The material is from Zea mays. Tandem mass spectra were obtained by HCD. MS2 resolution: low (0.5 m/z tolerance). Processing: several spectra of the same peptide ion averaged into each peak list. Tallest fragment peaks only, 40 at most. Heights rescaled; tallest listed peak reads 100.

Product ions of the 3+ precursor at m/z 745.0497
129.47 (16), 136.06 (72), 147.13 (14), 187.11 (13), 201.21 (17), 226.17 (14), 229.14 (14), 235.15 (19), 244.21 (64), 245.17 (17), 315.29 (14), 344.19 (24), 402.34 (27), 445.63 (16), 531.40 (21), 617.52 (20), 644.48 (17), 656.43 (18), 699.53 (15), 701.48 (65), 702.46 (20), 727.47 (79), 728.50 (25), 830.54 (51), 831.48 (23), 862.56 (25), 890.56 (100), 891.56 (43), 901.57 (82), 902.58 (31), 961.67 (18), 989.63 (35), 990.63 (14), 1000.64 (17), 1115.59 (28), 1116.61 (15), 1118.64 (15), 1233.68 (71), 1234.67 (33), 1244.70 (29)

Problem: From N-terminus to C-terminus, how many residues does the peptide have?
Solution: The peptide is 21 residues long.

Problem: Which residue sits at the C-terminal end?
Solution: It is lysine (K).

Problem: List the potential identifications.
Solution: IRDGTLAYVEDVAEGLESAPK
Conf.: very strong, 99%
Not ruled out: n/a

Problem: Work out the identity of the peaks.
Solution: Imm-Y (136.06); y(1) (147.13); y(2)-H2O (226.17); y(2) (244.21); y(3) (315.29); y(4) (402.34); y(5) (531.40); b(11)(2+) (617.52); y(6) (644.48); b(6) (656.43); a(7) (699.53); y(7) (701.48); b(7) (727.47); b(7)+i (728.50); y(8) (830.54); y(8)+i (831.48); a(8) (862.56); b(8) (890.56); b(8)+i (891.56); y(9) (901.57); y(9)+i (902.58); a(9) (961.67); b(9) (989.63); b(9)+i (990.63); y(10) (1000.64); y(11) (1115.59); y(11)+i (1116.61); b(10) (1118.64); b(11) (1233.68); b(11)+i (1234.67); y(12) (1244.70)

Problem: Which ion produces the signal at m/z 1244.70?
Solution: The signal at m/z 1244.70 corresponds to y(12), namely the last 12 residues (EDVAEGLESAPK), charge 1+.

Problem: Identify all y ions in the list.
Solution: y1, y2, y3, y4, y5, y6, y7, y8, y9, y10, y11 and y12.

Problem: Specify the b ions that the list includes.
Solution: b6, b7, b8, b9, b10 and b11.

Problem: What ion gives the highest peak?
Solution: m/z 890.56 corresponds to b(8), i.e. the first 8 residues (IRDGTLAY), charge 1+.